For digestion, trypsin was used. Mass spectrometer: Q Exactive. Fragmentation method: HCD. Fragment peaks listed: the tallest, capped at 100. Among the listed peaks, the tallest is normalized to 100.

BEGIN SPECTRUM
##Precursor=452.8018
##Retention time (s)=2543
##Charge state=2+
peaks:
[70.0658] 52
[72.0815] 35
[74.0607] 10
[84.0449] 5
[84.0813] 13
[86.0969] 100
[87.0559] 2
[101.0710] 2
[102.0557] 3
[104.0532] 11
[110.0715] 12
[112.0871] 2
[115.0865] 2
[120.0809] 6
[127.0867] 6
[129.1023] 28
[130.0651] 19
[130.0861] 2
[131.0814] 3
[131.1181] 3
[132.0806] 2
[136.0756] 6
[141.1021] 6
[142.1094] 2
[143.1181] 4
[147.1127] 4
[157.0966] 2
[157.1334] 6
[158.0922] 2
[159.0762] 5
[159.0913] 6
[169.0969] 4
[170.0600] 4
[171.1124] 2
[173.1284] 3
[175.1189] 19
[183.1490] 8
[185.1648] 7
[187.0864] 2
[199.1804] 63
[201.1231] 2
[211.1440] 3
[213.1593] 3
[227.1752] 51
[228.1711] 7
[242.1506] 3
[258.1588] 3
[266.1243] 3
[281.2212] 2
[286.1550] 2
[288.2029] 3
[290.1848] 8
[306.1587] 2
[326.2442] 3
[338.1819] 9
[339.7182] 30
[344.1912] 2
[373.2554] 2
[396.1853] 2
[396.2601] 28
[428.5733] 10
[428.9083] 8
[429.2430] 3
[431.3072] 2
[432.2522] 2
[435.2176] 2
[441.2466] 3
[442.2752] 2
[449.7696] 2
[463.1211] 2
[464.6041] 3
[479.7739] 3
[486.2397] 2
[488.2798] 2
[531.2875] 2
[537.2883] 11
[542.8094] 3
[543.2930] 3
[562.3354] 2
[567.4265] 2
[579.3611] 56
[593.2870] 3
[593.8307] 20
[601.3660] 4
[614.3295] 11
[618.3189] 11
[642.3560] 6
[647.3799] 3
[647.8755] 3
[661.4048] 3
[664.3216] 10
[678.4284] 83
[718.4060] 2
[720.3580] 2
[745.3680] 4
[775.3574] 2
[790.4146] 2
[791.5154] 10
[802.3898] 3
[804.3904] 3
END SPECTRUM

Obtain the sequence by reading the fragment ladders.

The precursor's neutral mass is 903.589 Da, given m/z 452.8018 and charge 2+.

y ions read from the C-terminal end; the starting point is water plus a proton (19.018):
y1 175.1189: +156.1011 = R
y2 338.1819: +163.0630 = Y
y4 579.3611: +241.1792 = a gap that could be K + L/I
y5 678.4284: +99.0673 = V
y6 791.5154: +113.0870 = L/I
Last y ion to whole peptide (MH+): 113.08 = L/I

b-ion ladder, read starting at the N-terminus, from a single proton (1.007):
b2 227.1752: +226.1679 = maybe L/I + L/I
b3 326.2442: +99.0690 = V
b5 567.4265: +241.1823 = a gap that could be K + L/I
Last b -> MH+ - H2O (whole peptide): 319.16 = a gap that could be R + Y

Putting the steps together: LLV[241.1823]YR. This is not a full sequence. L is written for L/I.

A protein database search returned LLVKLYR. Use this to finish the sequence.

241.1823 = KL (calculated 241.179)
Peptide mass: 903.591 Da (calculated).

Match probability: 0.95
Fragment annotation:
m/z 86.0969: Imm-L/I
m/z 678.4284: y5
m/z 199.1804: a2
m/z 579.3611: y4
m/z 227.1752: b2
m/z 72.0815: Imm-V
m/z 339.7182: y5++
m/z 396.2601: y6++
m/z 175.1189: y1
m/z 84.0813: Imm-K-NH3
m/z 791.5154: y6
m/z 338.1819: y2
m/z 290.1848: y4++
m/z 185.1648: int. LV-CO
m/z 228.1711: int. VK
m/z 136.0756: Imm-Y
m/z 213.1593: int. LV
m/z 326.2442: b3
m/z 661.4048: y5-NH3
m/z 158.0922: y1-NH3
m/z 562.3354: y4-NH3
m/z 567.4265: b5
m/z 112.0871: Imm-R-NH3
Probably mixed in: NKTGAAPIIDVVR [z=3] - b3 344.1912, y3 373.2554, y4 488.2798, y5 601.3660